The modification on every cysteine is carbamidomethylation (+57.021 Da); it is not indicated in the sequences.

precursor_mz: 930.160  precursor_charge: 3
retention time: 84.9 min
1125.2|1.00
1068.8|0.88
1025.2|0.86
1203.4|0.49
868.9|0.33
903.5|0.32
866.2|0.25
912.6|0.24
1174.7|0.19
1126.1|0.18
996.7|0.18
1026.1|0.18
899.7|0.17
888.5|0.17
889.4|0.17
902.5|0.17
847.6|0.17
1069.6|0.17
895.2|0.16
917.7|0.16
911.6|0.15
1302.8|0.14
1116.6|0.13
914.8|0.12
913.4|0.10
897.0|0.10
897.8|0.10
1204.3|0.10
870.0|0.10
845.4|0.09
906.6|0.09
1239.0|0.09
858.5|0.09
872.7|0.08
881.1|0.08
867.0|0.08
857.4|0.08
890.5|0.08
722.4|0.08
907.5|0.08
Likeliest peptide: AIAGAGVLSGYDQLQILFFGKKYGSGGA [90%]
Mods: none; Molecular formula: C129H198N32O37; Intensity explained: 52%; Backbone bonds with an ion: 10 of 27
Fragment ions:
mz,ion
845.4,y25^3+
857.4,y16^2+
868.9,y26^3+
996.7,y18^2+
1025.2,y19^2+
1068.8,y20^2+
1125.2,y21^2+
1174.7,y22^2+
1203.4,y23^2+
1239.0,y24^2+
1302.8,y26^2+

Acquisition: Enzymatic digestion was performed using trypsin. Fragmentation technique: CID. Fragment tolerance: 0.5 m/z.